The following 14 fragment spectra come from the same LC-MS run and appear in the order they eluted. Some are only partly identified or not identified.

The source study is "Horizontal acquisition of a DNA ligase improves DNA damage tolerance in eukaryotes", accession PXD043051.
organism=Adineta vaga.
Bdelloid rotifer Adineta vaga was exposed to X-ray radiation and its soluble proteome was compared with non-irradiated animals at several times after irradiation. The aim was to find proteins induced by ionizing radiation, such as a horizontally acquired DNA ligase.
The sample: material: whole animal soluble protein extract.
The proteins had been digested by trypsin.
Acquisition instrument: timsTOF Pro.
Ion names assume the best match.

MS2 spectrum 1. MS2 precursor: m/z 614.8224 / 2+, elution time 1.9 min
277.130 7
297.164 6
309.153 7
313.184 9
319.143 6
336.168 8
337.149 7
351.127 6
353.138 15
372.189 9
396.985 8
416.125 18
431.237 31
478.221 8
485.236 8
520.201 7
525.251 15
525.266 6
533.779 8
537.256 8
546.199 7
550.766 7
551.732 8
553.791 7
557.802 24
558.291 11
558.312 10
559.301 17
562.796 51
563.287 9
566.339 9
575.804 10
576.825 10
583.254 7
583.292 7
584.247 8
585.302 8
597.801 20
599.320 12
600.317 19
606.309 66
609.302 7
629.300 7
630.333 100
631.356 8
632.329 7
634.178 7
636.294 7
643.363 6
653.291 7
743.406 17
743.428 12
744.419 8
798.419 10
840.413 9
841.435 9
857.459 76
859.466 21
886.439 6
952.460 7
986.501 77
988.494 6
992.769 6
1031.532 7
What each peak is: y5 at 630.33; y8 at 986.50; y7 at 857.46; parent-NH3++ at 606.31; y3 at 431.24; y9++ at 557.80; y4 at 559.30; b5 at 599.32; b7 at 798.42; b3 at 372.19; y8-NH3++ at 485.24
Rank 1: NKENLAQQQR
Probability correct: 99%
Elemental formula: C49H85N19O18

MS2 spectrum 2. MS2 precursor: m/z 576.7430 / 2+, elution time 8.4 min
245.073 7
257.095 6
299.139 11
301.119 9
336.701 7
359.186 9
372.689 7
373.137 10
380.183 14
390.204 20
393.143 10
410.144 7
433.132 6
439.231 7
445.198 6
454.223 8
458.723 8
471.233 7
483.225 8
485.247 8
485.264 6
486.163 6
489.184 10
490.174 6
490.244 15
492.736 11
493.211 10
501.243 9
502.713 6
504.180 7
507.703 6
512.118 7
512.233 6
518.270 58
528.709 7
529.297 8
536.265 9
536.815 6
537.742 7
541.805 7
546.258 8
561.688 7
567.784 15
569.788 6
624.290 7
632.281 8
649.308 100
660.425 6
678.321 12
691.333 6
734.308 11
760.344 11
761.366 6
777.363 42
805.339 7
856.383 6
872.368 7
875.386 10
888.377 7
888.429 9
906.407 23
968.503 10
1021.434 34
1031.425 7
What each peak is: y5 at 649.31; y4 at 518.27; y6 at 777.36; y8 at 1021.43; y7 at 906.41; y3 at 390.20; y6-H2O++ at 380.18; y6-NH3 at 760.34; int DEQ at 373.14; y4-NH3 at 501.24; y5-NH3 at 632.28; b4 at 504.18; b4-H2O at 486.16; y8-NH3++ at 502.71; y7-NH3++ at 445.20
Rank 1: MDEQMQQSR
Probability correct: 99%
Elemental formula: C43H73N15O18S2

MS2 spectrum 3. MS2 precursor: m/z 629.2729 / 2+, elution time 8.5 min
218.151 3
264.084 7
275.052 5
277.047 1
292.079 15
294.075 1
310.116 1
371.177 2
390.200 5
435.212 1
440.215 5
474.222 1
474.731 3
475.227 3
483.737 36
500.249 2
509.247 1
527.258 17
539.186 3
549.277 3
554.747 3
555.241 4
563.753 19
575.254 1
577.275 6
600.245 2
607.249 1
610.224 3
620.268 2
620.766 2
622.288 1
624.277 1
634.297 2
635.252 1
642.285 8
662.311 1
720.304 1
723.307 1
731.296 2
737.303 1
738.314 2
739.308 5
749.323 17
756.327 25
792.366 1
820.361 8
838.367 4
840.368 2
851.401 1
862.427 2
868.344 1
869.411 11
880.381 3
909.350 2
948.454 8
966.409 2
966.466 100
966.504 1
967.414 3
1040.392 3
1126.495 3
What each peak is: y9 at 966.47; y9++ at 483.74; y7 at 756.33; y10++ at 563.75; y5 at 527.26; b2 at 292.08; y8 at 869.41; y6 at 642.29; y9-H2O at 948.45; a2 at 264.08; int PINDH at 577.28; int PIND at 440.22; y7-NH3 at 739.31; y4 at 390.20; y10-NH3++ at 555.24; b9 at 1040.39; y10 at 1126.50; y2 at 218.15; y9-NH3++ at 475.23; y10-H2O++ at 554.75; y9-H2O++ at 474.73; b6 at 731.30; y7-H2O at 738.31; parent-NH3++ at 620.77; int PINDHG at 634.30; int C(cam)PI at 371.18; parent-H2O++ at 620.27; y6-H2O at 624.28; y8-H2O at 851.40; y5-H2O at 509.25; y8++ at 435.21; int DHG at 310.12; b7 at 868.34
Rank 1: MC(cam)PINDHGDAK
Probability correct: 99%
Elemental formula: C50H80N16O18S2

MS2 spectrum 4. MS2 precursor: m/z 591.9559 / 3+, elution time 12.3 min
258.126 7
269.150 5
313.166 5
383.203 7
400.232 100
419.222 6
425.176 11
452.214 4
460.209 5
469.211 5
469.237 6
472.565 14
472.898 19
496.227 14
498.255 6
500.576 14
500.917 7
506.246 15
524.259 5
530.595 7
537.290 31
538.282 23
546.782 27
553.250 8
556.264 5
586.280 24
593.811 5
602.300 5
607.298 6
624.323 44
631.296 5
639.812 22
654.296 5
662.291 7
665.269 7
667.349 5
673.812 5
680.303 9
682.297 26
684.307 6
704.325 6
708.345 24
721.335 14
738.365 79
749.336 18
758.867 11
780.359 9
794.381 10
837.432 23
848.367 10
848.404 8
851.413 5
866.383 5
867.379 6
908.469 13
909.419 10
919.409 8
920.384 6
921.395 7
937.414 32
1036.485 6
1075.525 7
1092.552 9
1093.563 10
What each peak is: y3 at 400.23; y6 at 738.37; y5 at 624.32; b9 at 937.41; y4 at 537.29; y10++ at 546.78; b6 at 682.30; y13++ at 708.35; parent-NH3+++ at 586.28; y7 at 837.43; y12++ at 639.81; y13+++ M+1 at 472.90; y14+++ at 506.25; b4 at 496.23; y13+++ at 472.57; y6-NH3 at 721.34; y8 at 908.47; int THGE at 425.18; y14++ at 758.87; y10 M+1 at 1093.56; y15++ at 794.38; a9 at 909.42; b8-H2O at 848.37; y10 at 1092.55; b5 at 553.25; b9-H2O at 919.41; y3-NH3 at 383.20; y10-NH3 at 1075.53; b2 at 258.13; y7++ at 419.22; y5-NH3 at 607.30; b10 at 1036.49; y9++ at 498.26; b9-H2O++ at 460.21; y11-H2O++ at 602.30; b8 at 866.38; b9++ at 469.21; y12-NH3++ at 631.30; a6 at 654.30; y4++ at 269.15
Rank 1: WATHGEPSAVNSHPQR
Probability correct: 99%
Elemental formula: C76H112N26O24

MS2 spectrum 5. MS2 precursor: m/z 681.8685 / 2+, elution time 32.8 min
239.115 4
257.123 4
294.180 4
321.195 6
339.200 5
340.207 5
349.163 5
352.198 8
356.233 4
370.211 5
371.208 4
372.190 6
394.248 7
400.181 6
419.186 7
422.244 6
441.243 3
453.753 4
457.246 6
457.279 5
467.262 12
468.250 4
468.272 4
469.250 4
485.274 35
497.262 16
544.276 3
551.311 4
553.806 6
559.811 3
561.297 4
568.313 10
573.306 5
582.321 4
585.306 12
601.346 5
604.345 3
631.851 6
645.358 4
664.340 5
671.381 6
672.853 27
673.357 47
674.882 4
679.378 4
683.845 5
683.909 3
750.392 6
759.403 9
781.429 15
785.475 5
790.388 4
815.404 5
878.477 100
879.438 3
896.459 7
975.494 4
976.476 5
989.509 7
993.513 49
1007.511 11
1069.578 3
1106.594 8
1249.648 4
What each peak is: y7 at 878.48; parent-NH3++ at 673.36; b4 at 485.27; y6 at 781.43; int PPNIY at 585.31; b4-H2O at 467.26; y8 at 1007.51; y9++ at 568.31; y8-H2O at 989.51; y3 at 457.25; int NKE at 372.19; b3-NH3 at 339.20; a4 at 457.28; b8++ at 453.75; y2 at 294.18; b6 at 679.38; b5 at 582.32; b4-NH3 at 468.25; y10 at 1249.65; b3 at 356.23; b9 at 1069.58
Rank 1: LNKEPPNIYFK
Probability correct: 90%
Elemental formula: C65H99N15O17

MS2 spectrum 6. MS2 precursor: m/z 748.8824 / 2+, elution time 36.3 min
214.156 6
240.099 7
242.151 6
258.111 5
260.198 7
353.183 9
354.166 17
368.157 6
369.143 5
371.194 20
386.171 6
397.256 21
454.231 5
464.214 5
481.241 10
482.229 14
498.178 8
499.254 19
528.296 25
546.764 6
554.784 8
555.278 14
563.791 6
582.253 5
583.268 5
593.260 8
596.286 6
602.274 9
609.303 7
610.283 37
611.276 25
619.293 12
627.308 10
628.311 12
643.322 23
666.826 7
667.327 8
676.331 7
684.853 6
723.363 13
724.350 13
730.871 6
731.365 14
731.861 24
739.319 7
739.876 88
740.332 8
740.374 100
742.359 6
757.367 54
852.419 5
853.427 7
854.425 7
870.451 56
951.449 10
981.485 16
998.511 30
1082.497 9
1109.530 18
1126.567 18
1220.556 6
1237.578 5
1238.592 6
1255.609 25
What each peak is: parent-NH3++ at 740.37; parent-H2O++ at 739.88; y7 at 870.45; y6 at 757.37; b5-NH3 at 610.28; y8 at 998.51; y10 at 1255.61; y4 at 528.30; y5 at 643.32; y3 at 397.26; b3 at 371.19; b4 at 499.25; y9 at 1126.57; y9-NH3 at 1109.53; b3-NH3 at 354.17; y8-NH3 at 981.49; y9-NH3++ at 555.28; b4-NH3 at 482.23; b6-NH3 at 723.36; y10++ at 628.31; b10++ at 619.29; b4-H2O at 481.24; b5 at 627.31; b8-H2O at 951.45; b3-H2O at 353.18; b9-H2O at 1082.50; y9-H2O++ at 554.78; b11-H2O++ M+1 at 667.33; int NDMH at 498.18; y6-NH3 at 740.33; y2 at 260.20; b7 at 854.43; int EQ-H2O at 240.10; y11-NH3++ at 676.33; b5-H2O at 609.30; y7-NH3 at 853.43; b11-H2O++ at 666.83; y11++ at 684.85; a2 at 214.16; int EQQ at 386.17; b10-NH3 at 1220.56; b2 at 242.15; y10-NH3 at 1238.59; int EQQ-H2O at 368.16; y9++ at 563.79; int EQ at 258.11; b10 at 1237.58
Rank 1: QLEQQLNDMHIK
Probability correct: 99%
Elemental formula: C63H105N19O21S

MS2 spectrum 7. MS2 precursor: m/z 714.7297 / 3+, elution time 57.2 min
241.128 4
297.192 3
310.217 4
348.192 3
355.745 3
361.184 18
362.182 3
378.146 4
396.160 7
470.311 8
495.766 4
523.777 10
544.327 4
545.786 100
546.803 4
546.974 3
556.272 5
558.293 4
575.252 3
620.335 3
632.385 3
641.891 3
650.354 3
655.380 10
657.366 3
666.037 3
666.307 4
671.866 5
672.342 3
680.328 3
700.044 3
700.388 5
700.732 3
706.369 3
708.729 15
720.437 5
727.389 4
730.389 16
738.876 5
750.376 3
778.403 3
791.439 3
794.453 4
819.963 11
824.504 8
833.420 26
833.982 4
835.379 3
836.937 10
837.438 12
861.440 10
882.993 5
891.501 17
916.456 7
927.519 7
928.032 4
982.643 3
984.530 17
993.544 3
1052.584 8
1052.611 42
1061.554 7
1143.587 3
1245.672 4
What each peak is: y9++ at 545.79; b10 at 1052.61; y7 at 833.42; y3 at 361.18; b16++ at 891.50; b18++ at 984.53; parent-H2O+++ at 708.73; y15++ M+1 at 837.44; y15++ at 836.94; b12++ at 655.38; b4 at 470.31; b8 at 824.50; b7-NH3 at 720.44; y13++ at 738.88; b16-NH3++ at 882.99; b15++ at 833.98
Rank 1: LTVRPVASIDTRPFIDADR
Probability correct: 90%
Elemental formula: C94H156N28O29

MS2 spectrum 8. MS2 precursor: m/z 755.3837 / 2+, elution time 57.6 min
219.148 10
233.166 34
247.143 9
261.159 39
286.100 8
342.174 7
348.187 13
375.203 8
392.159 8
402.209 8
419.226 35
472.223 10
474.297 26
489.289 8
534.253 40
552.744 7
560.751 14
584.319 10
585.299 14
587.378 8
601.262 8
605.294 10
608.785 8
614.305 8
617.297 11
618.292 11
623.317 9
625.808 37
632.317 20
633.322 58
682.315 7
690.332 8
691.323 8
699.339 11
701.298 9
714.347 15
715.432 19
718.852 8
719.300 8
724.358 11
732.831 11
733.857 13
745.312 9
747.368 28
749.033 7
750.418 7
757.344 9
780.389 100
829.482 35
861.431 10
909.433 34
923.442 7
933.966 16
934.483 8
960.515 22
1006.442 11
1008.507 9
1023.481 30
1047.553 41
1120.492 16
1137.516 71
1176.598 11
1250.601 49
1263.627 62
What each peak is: b5 at 534.25; b2 at 261.16; y7 at 829.48; a2 at 233.17; y4 at 474.30; y6 at 715.43; b3 at 348.19; y5 at 587.38
Rank 1: FISEGM(ox)NQLDIVK
Probability correct: 99%
Elemental formula: C66H108N16O22S

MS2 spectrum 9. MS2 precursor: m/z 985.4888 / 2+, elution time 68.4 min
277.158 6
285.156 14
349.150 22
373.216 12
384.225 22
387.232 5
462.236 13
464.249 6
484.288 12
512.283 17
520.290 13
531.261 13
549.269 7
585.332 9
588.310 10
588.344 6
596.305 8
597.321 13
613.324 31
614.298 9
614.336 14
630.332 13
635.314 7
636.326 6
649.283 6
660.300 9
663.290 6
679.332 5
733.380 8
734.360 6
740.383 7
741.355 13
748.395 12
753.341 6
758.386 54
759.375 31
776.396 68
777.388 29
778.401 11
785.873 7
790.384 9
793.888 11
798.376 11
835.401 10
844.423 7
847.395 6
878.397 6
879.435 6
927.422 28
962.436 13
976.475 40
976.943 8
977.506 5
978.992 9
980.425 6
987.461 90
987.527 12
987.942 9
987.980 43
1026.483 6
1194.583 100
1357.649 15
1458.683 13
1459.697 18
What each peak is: y10 at 1194.58; b7 at 776.40; b7-H2O at 758.39; parent-H2O++ at 976.48; b7-NH3 at 759.38; b6 at 613.32; y7 at 927.42; b4 at 384.23; y12 M+1 at 1459.70; b5 at 512.28; y11 at 1357.65; b3 at 285.16; y12 at 1458.68; y4 at 520.29; a7 at 748.40; a5 at 484.29; y3 at 373.22; y6 at 798.38; y13++ at 793.89; a6 at 585.33; b6-NH3 at 596.31; y5 at 635.31; y9++ at 549.27; y8 at 1026.48; y11++ at 679.33
Rank 1: GNIVQTYPAVEYDFTPR
Probability correct: 99%
Elemental formula: C90H132N22O28

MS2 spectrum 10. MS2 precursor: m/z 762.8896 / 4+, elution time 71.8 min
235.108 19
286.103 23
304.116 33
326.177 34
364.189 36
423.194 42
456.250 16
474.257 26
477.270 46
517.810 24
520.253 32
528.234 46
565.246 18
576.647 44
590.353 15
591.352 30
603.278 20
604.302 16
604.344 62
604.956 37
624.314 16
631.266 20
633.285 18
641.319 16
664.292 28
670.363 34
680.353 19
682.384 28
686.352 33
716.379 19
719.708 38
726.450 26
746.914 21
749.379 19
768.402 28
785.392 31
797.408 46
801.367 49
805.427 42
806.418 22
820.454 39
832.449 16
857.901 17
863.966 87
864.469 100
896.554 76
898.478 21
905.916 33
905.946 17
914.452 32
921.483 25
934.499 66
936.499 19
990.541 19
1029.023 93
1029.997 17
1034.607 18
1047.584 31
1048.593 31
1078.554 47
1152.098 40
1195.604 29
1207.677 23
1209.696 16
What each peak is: y15++ M+1 at 864.47; y18++ at 1029.02; y15++ at 863.97; y10++ at 604.34; y19++ at 1078.55; y21+++ at 797.41; b5-H2O at 528.23; y20++ at 1152.10; b3-H2O at 326.18; y5 at 670.36; int TDS at 304.12; y18+++ at 686.35; int PHGLD at 520.25; y6 at 785.39; y21++ at 1195.60; y20+++ at 768.40; y16++ at 921.48; y10 at 1207.68; int TDS-H2O at 286.10; y13++ at 746.91; y7 at 898.48; b6-H2O at 641.32
Rank 1: EITDSLSFVSQDPHGLDPVLLDHETKR
Probability correct: 90%
Elemental formula: C133H210N36O46

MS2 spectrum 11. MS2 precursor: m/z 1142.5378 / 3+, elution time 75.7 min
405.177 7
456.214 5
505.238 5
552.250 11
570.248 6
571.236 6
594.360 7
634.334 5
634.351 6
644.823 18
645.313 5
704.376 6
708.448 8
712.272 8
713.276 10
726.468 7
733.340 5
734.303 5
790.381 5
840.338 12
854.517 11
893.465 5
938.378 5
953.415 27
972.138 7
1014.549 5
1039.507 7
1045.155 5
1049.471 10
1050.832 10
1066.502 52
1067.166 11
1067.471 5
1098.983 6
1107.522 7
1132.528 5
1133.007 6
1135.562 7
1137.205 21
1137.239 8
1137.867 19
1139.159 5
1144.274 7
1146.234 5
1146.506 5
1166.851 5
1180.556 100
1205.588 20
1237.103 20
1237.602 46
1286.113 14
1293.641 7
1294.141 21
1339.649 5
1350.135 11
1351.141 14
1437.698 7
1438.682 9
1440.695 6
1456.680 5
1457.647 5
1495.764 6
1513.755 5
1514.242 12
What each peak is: y22++ at 1180.56; b8 at 1066.50; y23++ M+1 at 1237.60; b7 at 953.42; y23++ at 1237.10; y11++ at 644.82; b6 at 840.34; b4 at 552.25; b8-NH3 at 1049.47; b5 at 712.27; b3 at 405.18; y26++ at 1437.70; y24++ at 1293.64
Rank 1: FEQFC(cam)QLLPTGSEC(cam)QAAGITPTHC(cam)TVLTMK
Probability correct: 60%

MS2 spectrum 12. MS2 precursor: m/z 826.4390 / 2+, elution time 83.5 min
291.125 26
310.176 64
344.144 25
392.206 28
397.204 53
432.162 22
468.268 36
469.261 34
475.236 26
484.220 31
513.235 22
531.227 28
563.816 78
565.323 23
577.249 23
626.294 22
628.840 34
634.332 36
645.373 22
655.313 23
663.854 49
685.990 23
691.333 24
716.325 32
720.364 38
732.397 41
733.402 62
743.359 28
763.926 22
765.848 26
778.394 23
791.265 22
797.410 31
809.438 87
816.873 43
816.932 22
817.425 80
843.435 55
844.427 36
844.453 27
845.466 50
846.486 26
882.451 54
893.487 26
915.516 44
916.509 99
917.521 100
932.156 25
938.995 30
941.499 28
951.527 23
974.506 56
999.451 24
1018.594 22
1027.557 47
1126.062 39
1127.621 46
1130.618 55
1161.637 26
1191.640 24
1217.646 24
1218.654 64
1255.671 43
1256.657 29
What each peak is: y7 at 809.44; parent-H2O++ at 817.43; b10++ at 563.82; y2 at 310.18; b7 at 843.44; y3 at 397.20; b9 at 1027.56; b11 at 1255.67
Rank 1: RPVDFIDALVESYK
Probability correct: 90%
Elemental formula: C76H118N18O23

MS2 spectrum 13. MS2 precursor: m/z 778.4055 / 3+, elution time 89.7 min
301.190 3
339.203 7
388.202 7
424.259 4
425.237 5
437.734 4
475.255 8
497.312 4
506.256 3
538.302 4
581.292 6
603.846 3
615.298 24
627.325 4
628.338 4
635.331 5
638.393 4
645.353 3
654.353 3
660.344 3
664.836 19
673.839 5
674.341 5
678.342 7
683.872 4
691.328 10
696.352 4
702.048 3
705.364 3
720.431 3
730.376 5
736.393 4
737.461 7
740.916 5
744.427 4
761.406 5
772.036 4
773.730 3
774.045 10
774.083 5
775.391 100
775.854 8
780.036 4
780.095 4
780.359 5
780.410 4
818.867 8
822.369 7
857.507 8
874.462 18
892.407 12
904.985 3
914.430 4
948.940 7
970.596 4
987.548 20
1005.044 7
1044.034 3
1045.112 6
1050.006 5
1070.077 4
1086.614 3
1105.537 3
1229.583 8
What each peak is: y7 at 775.39; y9 at 987.55; y8 at 874.46; b6 at 691.33; b11-H2O at 1229.58; b4 at 475.26; y7++ at 388.20; b7 at 822.37; int PLQ at 339.20; y6 at 678.34; y8++ at 437.73; y10 at 1086.61; y4 at 506.26; y19++ at 1044.03
Rank 1: FVLDSEMPLQSVLVPTAETTR
Probability correct: 99%
Elemental formula: C103H169N25O34S

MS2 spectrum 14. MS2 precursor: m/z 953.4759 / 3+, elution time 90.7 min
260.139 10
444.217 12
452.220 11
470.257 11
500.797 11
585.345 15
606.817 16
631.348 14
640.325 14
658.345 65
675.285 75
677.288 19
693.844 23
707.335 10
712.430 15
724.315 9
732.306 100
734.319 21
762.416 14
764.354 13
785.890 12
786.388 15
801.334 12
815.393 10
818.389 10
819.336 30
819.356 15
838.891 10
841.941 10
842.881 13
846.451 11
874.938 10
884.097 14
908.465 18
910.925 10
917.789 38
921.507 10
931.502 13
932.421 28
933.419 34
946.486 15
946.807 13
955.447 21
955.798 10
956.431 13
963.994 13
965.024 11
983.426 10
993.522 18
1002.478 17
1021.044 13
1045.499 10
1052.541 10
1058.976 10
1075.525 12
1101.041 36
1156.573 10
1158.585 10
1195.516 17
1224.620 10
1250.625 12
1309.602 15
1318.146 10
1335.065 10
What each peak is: y7 at 732.31; y6 at 675.29; b6 at 658.35; y20++ at 1101.04; y8 at 819.34; y9 at 932.42; y13++ at 693.84; b6-H2O at 640.33; y8-H2O at 801.33; y15-NH3++ at 815.39; y10 at 1045.50; y11 at 1158.59
Rank 1: VQESTLPNIETPYPMLILSGPEGC(cam)GR
Probability correct: 90%
Elemental formula: C124H200N32O41S2